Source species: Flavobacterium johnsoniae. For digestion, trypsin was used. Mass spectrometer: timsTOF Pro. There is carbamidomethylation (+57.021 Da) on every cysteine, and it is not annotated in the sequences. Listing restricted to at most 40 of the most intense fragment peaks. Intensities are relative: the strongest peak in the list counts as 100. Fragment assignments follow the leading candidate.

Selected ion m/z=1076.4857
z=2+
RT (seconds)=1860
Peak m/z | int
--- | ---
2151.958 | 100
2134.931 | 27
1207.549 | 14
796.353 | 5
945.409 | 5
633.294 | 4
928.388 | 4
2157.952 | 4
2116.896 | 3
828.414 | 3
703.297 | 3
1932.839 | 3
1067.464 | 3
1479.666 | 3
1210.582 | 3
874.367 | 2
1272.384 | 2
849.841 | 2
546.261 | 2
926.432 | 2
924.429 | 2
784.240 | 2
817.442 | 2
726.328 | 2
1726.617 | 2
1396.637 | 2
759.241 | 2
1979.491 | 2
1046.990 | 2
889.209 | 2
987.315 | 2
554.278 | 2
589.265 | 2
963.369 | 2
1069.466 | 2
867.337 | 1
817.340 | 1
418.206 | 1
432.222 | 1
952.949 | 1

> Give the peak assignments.
418.206 (y3+) | 546.261 (y4+) | 589.265 (b5+) | 633.294 (y5+) | 703.297 (b6+) | 796.353 (y6+) | 817.340 (b7+) | 874.367 (b8+) | 924.429 (y7+) | 928.388 (b9-NH3+) | 945.409 (b9+) | 1067.464 (parent-H2O++) | 1207.549 (y9+) | 2151.958 (parent+)

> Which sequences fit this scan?
1) MTNIENNGAPWQYSQQDR, probability 99%

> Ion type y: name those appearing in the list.
y3, y4, y5, y6, y7 and y9.

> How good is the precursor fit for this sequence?
We calculate m/z 1076.4793, so the error is +6.0 ppm.

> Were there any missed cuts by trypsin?
Zero.

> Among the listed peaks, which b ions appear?
b5, b6, b7, b8 and b9.